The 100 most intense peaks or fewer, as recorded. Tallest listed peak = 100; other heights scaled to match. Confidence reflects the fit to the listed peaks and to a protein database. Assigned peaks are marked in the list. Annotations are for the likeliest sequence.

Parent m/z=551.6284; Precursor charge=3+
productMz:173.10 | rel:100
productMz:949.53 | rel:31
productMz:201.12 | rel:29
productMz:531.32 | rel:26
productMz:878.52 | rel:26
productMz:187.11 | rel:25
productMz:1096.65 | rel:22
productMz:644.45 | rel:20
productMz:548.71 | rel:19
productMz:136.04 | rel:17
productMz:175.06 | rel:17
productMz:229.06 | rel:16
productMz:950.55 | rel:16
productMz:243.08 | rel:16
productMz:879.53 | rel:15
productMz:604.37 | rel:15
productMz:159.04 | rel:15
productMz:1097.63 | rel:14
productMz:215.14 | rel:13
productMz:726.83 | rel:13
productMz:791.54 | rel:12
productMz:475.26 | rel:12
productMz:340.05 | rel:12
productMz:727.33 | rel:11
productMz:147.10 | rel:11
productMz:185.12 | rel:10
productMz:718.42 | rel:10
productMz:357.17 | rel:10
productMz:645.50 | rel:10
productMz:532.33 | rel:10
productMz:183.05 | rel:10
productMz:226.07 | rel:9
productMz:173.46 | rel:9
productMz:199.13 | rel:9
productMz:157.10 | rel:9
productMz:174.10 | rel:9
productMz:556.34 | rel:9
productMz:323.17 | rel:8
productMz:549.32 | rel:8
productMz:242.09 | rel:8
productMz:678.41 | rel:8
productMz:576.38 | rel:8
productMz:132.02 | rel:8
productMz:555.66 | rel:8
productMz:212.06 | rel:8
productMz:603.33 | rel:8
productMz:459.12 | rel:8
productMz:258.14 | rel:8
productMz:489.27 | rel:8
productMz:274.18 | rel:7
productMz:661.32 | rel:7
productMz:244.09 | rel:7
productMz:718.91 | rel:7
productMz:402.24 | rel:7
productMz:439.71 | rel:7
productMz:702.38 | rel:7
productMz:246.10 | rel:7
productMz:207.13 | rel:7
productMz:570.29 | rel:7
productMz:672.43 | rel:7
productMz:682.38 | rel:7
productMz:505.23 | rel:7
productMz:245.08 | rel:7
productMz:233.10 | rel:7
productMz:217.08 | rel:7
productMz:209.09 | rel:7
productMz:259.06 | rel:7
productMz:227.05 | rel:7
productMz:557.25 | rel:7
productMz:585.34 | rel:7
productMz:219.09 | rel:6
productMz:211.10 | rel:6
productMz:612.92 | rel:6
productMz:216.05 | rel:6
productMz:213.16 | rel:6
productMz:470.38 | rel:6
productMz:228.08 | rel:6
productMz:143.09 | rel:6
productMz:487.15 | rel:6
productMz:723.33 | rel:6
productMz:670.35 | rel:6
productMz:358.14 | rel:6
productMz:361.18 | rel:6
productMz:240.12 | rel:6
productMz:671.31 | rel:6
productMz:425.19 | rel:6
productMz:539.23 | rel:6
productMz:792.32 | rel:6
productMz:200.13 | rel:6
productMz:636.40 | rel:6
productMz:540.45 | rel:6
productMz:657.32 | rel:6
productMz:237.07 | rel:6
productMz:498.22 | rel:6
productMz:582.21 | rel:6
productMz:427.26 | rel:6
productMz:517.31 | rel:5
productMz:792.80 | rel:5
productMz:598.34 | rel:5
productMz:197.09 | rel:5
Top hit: not identified

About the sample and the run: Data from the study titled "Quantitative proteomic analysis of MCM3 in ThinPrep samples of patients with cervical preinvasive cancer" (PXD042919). This one is from Homo sapiens. ThinPrep cell pellet lysed in RapiGest, sonicated, reduced, alkylated and trypsin-digested; nanoLC on PepMap C18 with 30 min gradient; DDA top-speed HCD on Orbitrap Fusion or Fusion Lumos; Mascot search. Conditions of this sample: material: cervical cytology cells (ThinPrep liquid-based sample); method: Orbitrap Fusion, DDA. The proteins underwent trypsin digestion. The fragment scans are low resolution (about ±0.5 m/z).